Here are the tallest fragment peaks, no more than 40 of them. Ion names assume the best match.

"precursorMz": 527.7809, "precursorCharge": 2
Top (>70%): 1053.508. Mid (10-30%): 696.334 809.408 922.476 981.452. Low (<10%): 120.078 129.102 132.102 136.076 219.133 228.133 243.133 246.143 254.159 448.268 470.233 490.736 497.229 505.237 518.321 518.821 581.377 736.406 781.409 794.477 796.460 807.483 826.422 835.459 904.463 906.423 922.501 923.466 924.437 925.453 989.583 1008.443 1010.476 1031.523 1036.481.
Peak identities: 132.102 (y(1)); 246.143 (y(2)); 254.159 (b(2)); 470.233 (b(4)); 696.334 (b(6)); 809.408 (b(7)); 228.133 (y(2)-H2O); 906.423 (b(8)-NH3)
Assignment: RPSEPELNL - near certain
Precursor error: +1.7 ppm
Matched intensity: 19%
Bond coverage: 5 of 8
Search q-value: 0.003
From protein: Phosphatase and actin regulator 4 (PHACTR4, Q8IZ21)
Species: Homo sapiens
Observed mass: 1053.547 Da
Order taken from the database: R1-P2, S3-E4, P5-E6

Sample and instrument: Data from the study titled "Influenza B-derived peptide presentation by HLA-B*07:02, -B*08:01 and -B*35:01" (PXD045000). In terms of species, the sample is from Homo sapiens. Prep note: protease digestion skipped. Source instrument: Q Exactive.